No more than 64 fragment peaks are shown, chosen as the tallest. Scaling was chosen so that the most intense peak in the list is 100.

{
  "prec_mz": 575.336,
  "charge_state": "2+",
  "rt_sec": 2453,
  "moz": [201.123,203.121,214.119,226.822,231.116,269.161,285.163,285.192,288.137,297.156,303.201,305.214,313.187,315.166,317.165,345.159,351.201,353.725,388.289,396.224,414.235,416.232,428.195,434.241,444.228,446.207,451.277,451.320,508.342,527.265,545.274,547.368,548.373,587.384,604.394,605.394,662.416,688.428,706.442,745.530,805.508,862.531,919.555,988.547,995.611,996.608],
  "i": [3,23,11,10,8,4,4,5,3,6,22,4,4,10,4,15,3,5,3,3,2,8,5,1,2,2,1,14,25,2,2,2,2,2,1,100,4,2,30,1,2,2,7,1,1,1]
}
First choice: MVGGVTPGK[+304.2071]
Posterior probability: 99%
Calculated monoisotopic mass: 1148.6548 Da | Explained intensity: 77% | Bond coverage: 7 of 8 | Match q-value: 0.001 | From protein: Succinate--CoA ligase [ADP-forming] subunit alpha (sucD, Q6MGW0) | Measured neutral mass: 1148.657 Da
Annotation:
201.123: int. VT
203.121: a(2)
214.119: int. VGG
231.116: b(2)
288.137: b(3)
305.214: intact tag
313.187: int. VGGV
315.166: int. GGVT
317.165: a(4)
345.159: b(4)
353.725: y(4)++
416.232: a(5)
444.228: b(5)
451.277: y(7)-H2O++
451.320: y(1)
508.342: y(2)
527.265: b(6)-H2O
545.274: b(6)
587.384: y(3)-H2O
605.394: y(3)
688.428: y(4)-H2O
706.442: y(4)
805.508: y(5)
862.531: y(6)
919.555: y(7)

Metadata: The proteins underwent trypsin digestion. The peptides were measured on Orbitrap Fusion Lumos.